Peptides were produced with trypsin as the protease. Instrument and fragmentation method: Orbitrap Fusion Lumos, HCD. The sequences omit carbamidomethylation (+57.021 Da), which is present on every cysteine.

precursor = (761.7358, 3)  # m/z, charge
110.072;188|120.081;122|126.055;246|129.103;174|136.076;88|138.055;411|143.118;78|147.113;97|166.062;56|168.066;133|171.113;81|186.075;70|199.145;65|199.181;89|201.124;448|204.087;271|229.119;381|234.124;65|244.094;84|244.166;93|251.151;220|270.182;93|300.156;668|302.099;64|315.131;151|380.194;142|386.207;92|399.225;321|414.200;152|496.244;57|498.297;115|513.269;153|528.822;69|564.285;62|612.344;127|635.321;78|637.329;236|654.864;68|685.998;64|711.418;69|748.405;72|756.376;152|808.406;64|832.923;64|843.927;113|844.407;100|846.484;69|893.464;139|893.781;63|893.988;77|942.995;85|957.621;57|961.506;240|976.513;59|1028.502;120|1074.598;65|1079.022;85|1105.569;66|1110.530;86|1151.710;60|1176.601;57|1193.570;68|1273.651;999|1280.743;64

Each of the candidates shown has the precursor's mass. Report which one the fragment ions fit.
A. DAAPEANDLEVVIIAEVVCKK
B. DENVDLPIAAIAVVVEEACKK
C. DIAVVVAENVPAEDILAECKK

C, DIAVVVAENVPAEDILAECKK.

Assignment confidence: secure
Interpreted peaks: y1 147.11, y4 564.29, y5 635.32, y6 748.41, y8 976.51, y9 1105.57, y10 1176.60, y11 1273.65, y11^2 637.33, y14^2 808.41, y15^2 843.93, y16^2 893.46, y17^2 943.00, b2 229.12, b3 300.16, b4 399.23, b5 498.30, y1-H2O 129.10, a2 201.12, internal-AV-CO 143.12, internal-AV 171.11, internal-VV 199.15, internal-EN 244.09, internal-AVV 270.18, internal-AEN 315.13, internal-VAEN 414.20